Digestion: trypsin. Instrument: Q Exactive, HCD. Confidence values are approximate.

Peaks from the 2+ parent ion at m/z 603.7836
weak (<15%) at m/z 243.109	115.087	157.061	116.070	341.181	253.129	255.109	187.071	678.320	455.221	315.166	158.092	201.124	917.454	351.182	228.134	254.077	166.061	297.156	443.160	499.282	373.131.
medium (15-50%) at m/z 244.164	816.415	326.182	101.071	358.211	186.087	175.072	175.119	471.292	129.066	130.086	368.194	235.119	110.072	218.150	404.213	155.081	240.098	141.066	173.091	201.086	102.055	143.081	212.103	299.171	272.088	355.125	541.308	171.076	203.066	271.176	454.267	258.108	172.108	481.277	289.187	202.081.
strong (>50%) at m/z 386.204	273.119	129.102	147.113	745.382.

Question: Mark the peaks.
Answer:
147.113: y1 +K
218.150: y2 +A
289.187: y3 +A
404.213: y4 +D
745.382: y8
816.415: y9 +A
203.066: b2 +DS
129.102: y1-H2O
130.086: y1-NH3
201.124: y2-NH3
271.176: y3-H2O
386.204: y4-H2O
272.088: b3-H2O
373.131: b4-H2O
175.072: a2
243.109: AGN internal
258.108: DAA internal

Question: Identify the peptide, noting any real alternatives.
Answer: DSSTAGNAVDAAK - confident, 99%

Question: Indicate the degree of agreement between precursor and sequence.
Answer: The error is +0.2 ppm, given a calculated m/z of 603.7835.

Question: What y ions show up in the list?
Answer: y1, y2, y3, y4, y8 and y9.